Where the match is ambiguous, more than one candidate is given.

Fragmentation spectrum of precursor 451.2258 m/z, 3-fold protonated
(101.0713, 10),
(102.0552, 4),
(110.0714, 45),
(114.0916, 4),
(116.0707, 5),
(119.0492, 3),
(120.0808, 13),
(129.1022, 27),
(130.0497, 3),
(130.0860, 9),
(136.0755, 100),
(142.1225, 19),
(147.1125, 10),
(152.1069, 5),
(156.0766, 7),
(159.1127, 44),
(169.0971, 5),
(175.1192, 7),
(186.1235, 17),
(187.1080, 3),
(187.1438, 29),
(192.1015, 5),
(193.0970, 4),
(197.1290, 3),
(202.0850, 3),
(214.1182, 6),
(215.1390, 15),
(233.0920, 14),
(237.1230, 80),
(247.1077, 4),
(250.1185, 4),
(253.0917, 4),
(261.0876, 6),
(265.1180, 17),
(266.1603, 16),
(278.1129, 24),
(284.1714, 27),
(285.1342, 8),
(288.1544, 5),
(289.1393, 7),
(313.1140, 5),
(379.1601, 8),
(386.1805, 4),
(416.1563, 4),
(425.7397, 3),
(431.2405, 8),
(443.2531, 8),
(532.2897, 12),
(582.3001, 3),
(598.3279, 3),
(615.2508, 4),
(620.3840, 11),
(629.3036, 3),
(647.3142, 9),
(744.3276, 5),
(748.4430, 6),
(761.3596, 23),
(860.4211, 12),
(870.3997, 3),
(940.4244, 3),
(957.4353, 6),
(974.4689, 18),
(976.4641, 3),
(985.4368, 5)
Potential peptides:
1. ITYNVNDTFHK (99%)
Chemical formula: C61H90N16O19 | Precursor mass error: -0.9 ppm | Share of listed intensity explained: 71% | Bonds covered: 9 of 10 | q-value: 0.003 | Taxon: Homo sapiens | Residues whose order the peaks leave open: I1-T2
Ion assignments:
y1: 147.1125
y2: 284.1714
y3: 431.2405
y4: 532.2897
y5: 647.3142
y6: 761.3596
y7: 860.4211
y8: 974.4689
b2: 215.1390
y1-H2O: 129.1022
y1-NH3: 130.0860
y2-H2O: 266.1603
y5-H2O: 629.3036
y6-NH3: 744.3276
y8-NH3: 957.4353
b2-H2O: 197.1290
a2: 187.1438
int NV-CO: 186.1235
int NV: 214.1182
int TY-CO: 237.1230
int TY-H2O: 247.1077
int YN-CO: 250.1185
int TY: 265.1180
int YN: 278.1129
int FH: 285.1342
int TYN: 379.1601
int TFH: 386.1805
immonium H: 110.0714
immonium F: 120.0808
immonium Y: 136.0755

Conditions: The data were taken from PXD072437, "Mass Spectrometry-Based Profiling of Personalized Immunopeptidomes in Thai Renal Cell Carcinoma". Species of origin: Homo sapiens. Sample conditions: material: kidney tumour tissue; clinical group: renal cell carcinoma; extract: HLA class I immunopeptides (W6/32 immunoprecipitation); fraction: 1. No protease digestion was performed before the peptides were measured. Instrument for these spectra: Q Exactive HF.